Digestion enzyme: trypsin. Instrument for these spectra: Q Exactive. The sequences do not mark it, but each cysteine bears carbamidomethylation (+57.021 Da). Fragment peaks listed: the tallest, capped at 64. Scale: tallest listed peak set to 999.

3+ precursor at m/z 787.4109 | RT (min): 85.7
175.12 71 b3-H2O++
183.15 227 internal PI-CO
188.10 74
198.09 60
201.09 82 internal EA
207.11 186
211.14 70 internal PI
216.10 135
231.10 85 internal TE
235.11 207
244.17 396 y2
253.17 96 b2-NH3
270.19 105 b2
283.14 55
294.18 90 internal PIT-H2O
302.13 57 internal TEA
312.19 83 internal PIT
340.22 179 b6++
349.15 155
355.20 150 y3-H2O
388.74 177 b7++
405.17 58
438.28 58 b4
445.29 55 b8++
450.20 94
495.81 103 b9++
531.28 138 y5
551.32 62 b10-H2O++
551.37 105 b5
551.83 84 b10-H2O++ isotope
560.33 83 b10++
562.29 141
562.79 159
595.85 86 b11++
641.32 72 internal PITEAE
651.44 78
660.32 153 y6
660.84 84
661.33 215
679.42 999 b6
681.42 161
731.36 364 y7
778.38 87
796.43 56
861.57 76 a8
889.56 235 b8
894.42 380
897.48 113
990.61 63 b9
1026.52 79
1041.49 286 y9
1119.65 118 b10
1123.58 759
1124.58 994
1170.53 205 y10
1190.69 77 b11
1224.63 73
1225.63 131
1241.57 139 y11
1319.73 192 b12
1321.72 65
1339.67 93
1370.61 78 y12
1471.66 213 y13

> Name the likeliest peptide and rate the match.
LRPALQPITEAEYFAESAEPK, probability 95%
Likely co-fragmented peptide: YANTPETDFFLVR, 2+, precursor 786.89. Ions: 235.11 -> b2, 349.15 -> b3, 450.20 -> b4, 796.43 -> y6, 897.48 -> y7, 1026.52 -> y8, 1123.58 -> y9, 1224.63 -> y10